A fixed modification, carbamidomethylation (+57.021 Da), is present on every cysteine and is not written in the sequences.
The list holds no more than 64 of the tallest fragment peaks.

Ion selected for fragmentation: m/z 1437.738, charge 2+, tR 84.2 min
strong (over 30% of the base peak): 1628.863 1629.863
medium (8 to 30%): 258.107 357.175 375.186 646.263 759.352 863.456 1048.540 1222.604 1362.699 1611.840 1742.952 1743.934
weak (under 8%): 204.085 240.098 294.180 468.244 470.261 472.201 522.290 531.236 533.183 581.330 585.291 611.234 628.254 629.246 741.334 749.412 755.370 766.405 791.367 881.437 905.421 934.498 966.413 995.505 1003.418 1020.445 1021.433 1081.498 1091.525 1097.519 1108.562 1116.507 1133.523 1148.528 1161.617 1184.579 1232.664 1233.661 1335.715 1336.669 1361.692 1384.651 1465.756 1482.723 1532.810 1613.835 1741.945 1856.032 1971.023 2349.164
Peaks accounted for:
y2 294.180
y4 522.290
y6 749.412
y7 863.456
y8 934.498
y9 1048.540
y10 1161.617
y11 1232.664
y12 1361.692
y14²⁺ 766.405
y15 1628.863
y16 1741.945
b4 375.186
b9 905.421
b10 1020.445
b11 1133.523
y15-NH3 1611.840
b3-H2O 258.107
b4-H2O 357.175
b5-H2O 470.261
b8-NH3 759.352
b10-NH3 1003.418
b11-NH3 1116.507
int(PGIEA) 468.244
int(NEDL) 472.201
int(PGIEAI) 581.330
y12 iso1 1362.699
y15 iso1 1629.863
Top hit: STSVISSNEDLLPGIEAINANNLDLFK
Chance of being right: 0.99
Chemical formula: C125H204N32O45
Calculated mass: 2873.4658 Da
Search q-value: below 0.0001
From protein: Uncharacterized protein (PTTT1_LOCUS38372, A0A8J9TIF8)
Residues whose order the peaks leave open: S1-V4, I5-E9, G14-I15, N22-L23, D24-L25, F26-K27

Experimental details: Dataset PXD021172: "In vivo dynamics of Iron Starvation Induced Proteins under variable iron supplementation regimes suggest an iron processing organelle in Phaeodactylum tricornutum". Sample origin: Phaeodactylum tricornutum. The protein sample was treated with trypsin for digestion. The data come from Q Exactive Plus.